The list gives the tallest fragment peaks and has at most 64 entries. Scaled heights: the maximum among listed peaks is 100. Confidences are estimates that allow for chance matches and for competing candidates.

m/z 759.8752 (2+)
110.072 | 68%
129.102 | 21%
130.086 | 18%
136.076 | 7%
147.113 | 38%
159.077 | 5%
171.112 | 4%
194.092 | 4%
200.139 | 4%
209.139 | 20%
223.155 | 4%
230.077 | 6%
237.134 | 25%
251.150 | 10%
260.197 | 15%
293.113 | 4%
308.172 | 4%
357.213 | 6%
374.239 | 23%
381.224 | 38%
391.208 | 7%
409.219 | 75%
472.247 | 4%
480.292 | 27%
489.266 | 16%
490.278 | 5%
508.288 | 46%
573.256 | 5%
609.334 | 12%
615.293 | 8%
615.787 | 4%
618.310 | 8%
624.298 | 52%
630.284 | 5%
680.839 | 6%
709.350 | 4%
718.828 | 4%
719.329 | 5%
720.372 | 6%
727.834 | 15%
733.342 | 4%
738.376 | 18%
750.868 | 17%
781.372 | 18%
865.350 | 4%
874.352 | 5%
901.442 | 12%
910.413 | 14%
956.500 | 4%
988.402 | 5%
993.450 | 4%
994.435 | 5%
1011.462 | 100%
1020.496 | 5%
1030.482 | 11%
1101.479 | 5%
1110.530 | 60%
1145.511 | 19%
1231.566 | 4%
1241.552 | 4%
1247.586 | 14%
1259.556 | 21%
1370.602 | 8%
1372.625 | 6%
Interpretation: TGLHVTEYEDNLK
Confidence: 0.99
Modified residues: none
Chemical formula: C66H103N17O24
Calculated mass: 1517.7362 Da
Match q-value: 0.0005
Protein match: Electron transfer flavoprotein-ubiquinone oxidoreductase, mitochondrial (Etfdh, Q921G7)
Residues: 427-439
Precursor neutral mass: 1517.736 Da
Specificity: one end was not made by the enzyme
Residues the ladder does not order: none
Peak identities:
y1: 147.113
y2: 260.197
y3: 374.239
y4: 489.266
y5: 618.310
y6: 781.372
y7: 910.413
y8: 1011.462
y9: 1110.530
y10: 1247.586
y10(2+): 624.298
y11(2+): 680.839
y12(2+): 709.350
b2: 159.077
b4: 409.219
b5: 508.288
b6: 609.334
b7: 738.376
b8: 901.442
b9: 1030.482
b10: 1145.511
b10(2+): 573.256
b11: 1259.556
b11(2+): 630.284
b12: 1372.625
y1-18: 129.102
y1-17: 130.086
y3-17: 357.213
y8-18: 993.450
y8-17: 994.435
y10-18(2+): 615.293
y10-17(2+): 615.787
b4-18: 391.208
b5-18: 490.278
b7-18: 720.372
b11-18: 1241.552
a4: 381.224
a5: 480.292
p-18(2+): 750.868
int GL: 171.112
int HV-28: 209.139
int LH-28: 223.155
int DN: 230.077
int HV: 237.134
int LH: 251.150
int EY: 293.113
int GLH: 308.172
immonium H: 110.072
immonium Y: 136.076

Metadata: Biological source: Mus musculus. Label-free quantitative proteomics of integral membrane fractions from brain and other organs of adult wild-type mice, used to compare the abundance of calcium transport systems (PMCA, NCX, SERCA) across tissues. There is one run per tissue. Recorded for this sample: genotype: wild type; material: heart; extract: integral membrane fraction (carbonate-extracted); time: adult. The digesting enzyme was trypsin.